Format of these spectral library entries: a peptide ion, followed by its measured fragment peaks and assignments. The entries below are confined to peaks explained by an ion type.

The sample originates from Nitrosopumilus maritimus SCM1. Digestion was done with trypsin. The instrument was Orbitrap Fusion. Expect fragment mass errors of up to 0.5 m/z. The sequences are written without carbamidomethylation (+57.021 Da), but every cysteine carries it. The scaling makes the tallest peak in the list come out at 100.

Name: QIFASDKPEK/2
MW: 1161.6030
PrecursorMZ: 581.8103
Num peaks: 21
120.07 54 immonium F
129.11 82 y1-H2O
147.09 59 y1
214.16 70 a2
224.18 23 b2-H2O
242.15 25 b2
372.23 30 b3-NH3
373.24 46 y3
442.29 15 b4-H2O
461.24 17 y8++
501.35 45 y4
502.26 13 y4 isotope
572.83 100 precursor-H2O++
703.46 40 y6
704.32 14 y6 isotope
772.40 12 b7-H2O
774.45 51 y7
775.40 18 y7 isotope
921.54 81 y8
922.51 39 y8 isotope
1016.56 27 b9
Probability correct: 0.99

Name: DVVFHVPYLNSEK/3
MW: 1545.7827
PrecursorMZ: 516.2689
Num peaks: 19
129.12 17 y1-H2O
136.07 11 immonium Y
147.11 12 y1
187.14 100 a2
215.12 24 b2
258.16 9 y2-H2O
276.21 6 y2
363.26 9 y3
460.28 6 y4-NH3
477.30 10 y4
543.81 12 y9++
590.35 10 y5
617.38 7 y10++
666.87 11 y11++
697.28 7 b6
850.48 82 y7
851.47 41 y7 isotope
949.56 19 y8
950.58 9 y8 isotope
Probability correct: 0.99

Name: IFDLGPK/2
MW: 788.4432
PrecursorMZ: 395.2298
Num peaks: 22
120.11 38 immonium F
129.19 14 y1-H2O
147.18 8 y1
226.22 13 y2-H2O
233.23 25 a2
244.21 38 y2
261.24 4 b2
283.24 3 y3-H2O
301.26 47 y3
358.29 3 b3-H2O
376.28 6 b3
414.33 59 y4
415.35 13 y4 isotope
489.36 7 b4
490.38 3 b4 isotope
511.35 3 y5-H2O
512.31 5 y5-NH3
529.39 55 y5
530.36 13 y5 isotope
658.43 3 y6-H2O
676.46 100 y6
677.42 38 y6 isotope
Probability correct: 0.99

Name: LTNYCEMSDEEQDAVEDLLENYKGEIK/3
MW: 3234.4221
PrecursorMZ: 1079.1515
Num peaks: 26
187.15 42 a2
260.24 43 y2
311.21 60 b3-H2O
329.21 64 b3
446.24 49 y4
464.27 70 a4
492.27 48 b4
574.36 50 y5
851.52 49 y7
852.46 35 y7 isotope
980.53 69 y8
981.60 46 y8 isotope
1061.60 42 y18++
1093.65 47 y9
1119.04 29 y19++
1162.58 100 y20++
1206.68 54 y10
1207.69 42 y10 isotope
1228.09 53 y21++
1292.63 43 y22++
1321.73 40 y11
1322.72 52 b22-H2O++
1372.57 52 b11
1450.81 55 y12
1549.84 41 y13
1620.91 35 y14
Probability correct: 0.99

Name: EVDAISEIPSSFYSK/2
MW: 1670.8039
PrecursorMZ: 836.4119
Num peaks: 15
201.15 12 a2
326.21 21 b3-H2O
344.15 11 b3
397.19 26 b4-H2O or y3
415.23 33 b4
528.32 12 b5
631.34 9 y5
815.44 100 y7
816.42 22 y7 isotope
928.53 24 y8
1057.56 11 y9
1144.64 82 y10
1145.60 28 y10 isotope
1257.71 20 y11
1443.77 9 y13
Probability correct: 0.99